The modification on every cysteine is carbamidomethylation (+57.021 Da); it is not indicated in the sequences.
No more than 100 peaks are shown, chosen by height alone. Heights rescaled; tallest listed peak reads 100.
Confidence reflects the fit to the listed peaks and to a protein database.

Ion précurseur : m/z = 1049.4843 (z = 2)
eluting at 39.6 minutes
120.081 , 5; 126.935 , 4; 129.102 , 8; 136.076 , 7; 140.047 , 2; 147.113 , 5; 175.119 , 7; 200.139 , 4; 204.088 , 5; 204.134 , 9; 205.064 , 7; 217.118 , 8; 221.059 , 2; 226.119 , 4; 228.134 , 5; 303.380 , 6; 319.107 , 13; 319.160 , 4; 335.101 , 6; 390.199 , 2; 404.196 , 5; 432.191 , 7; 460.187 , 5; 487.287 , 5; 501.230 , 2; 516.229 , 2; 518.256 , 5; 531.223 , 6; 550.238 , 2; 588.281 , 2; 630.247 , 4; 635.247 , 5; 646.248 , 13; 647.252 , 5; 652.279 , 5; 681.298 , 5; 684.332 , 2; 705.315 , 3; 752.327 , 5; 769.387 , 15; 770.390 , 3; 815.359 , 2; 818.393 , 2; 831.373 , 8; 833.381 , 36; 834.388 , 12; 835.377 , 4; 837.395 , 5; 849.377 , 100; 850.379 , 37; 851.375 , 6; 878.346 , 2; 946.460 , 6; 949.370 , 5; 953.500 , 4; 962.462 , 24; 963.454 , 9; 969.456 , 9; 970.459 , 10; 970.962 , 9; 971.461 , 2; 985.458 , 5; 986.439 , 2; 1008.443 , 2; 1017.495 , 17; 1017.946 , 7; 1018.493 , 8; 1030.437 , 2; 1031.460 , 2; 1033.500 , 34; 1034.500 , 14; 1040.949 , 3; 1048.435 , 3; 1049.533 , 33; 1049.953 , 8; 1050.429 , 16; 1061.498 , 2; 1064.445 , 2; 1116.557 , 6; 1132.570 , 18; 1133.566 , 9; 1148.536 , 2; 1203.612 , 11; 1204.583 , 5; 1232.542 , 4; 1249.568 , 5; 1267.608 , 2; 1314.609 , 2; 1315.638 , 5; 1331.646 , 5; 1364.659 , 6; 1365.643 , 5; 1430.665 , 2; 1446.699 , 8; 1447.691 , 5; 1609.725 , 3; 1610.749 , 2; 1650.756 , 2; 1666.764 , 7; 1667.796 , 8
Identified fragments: y8 = 849.38; y8 M+1 = 850.38; y10 = 1033.50; y9 = 962.46; y11 = 1132.57; y10 M+1 = 1034.50; b3 = 319.11; PAM[Dioxidation]QAD internal = 646.25; y12 = 1203.61; y2 = 204.13; y11 M+1 = 1133.57; y1-H2O = 129.10; y8-H2O = 831.37; y14 = 1446.70; y16 = 1666.76; immonium Y = 136.08; b4 = 432.19; b2 = 205.06; PAM[Dioxidation]QA internal = 531.22; y8 M+2 = 851.38; b12 = 1249.57; NL internal = 228.13; PAM[Dioxidation]Q internal = 460.19; y1 = 147.11; b6-NH3 = 635.25; y5 = 518.26; y14 M+1 = 1447.69; y7 = 752.33; y6 = 681.30; b9-NH3 = 949.37; a4 = 404.20; PAM[Dioxidation]QAD internal M+1 = 647.25; y13 = 1331.65; b6 = 652.28; y3 = 319.16; NL-CO internal = 200.14; b12-NH3 = 1232.54; precursor-NH3^2+ = 1040.95; y15 = 1609.73; b6-CH4SO = 588.28; y4 = 390.20; y5-NH3 = 501.23; b8-NH3 = 878.35
Putative peptide: GM[Oxidation]NLGYDQAVALPAM[Dioxidation]QADGK - very likely
Mods: oxidation on M2 and dioxidation on M15
Chemical formula: C87H140N24O32S2
Error: +1.6 ppm
Explained intensity: 55%
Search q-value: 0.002
Order not fixed by the main ion series: G1-M2

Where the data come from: For digestion, trypsin was used. The spectra were recorded with HCD fragmentation.